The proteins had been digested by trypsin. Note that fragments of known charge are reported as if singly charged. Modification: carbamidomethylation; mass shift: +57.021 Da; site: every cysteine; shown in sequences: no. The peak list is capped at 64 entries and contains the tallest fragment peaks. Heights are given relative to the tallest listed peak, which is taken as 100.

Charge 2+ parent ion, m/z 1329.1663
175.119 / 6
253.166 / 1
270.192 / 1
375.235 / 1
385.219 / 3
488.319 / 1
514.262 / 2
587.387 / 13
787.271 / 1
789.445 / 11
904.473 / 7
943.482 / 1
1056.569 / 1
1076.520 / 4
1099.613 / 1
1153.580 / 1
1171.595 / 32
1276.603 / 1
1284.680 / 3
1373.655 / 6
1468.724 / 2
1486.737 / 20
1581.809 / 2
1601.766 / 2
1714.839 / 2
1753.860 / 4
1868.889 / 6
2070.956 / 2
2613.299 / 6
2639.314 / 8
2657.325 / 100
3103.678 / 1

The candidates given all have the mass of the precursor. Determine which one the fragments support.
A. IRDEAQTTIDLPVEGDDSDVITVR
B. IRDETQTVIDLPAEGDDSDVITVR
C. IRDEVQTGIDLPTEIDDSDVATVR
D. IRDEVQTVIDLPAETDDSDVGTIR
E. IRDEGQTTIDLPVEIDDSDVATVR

Option B: IRDETQTVIDLPAEGDDSDVITVR. Counting the matched b and y ions gives 14 for A, 23 for B, 5 for C, 4 for D and 5 for E.

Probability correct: 0.99
Annotation:
* 2657.33 = parent
* 1171.60 = b10
* 1486.74 = y14
* 587.39 = y5
* 789.45 = y7
* 904.47 = y8
* 1373.66 = y13
* 175.12 = y1
* 1868.89 = b17
* 1753.86 = b16
* 1076.52 = y10
* 1284.68 = b11
* 385.22 = b3
* 1581.81 = b14
* 2070.96 = b19
* 1601.77 = y15
* 1468.72 = y14-H2O
* 1714.84 = y16
* 514.26 = b4
* 253.17 = b2-NH3
* 943.48 = b8
* 1276.60 = y12
* 375.24 = y3
* 1056.57 = b9
* 488.32 = y4
* 270.19 = b2
* 1153.58 = b10-H2O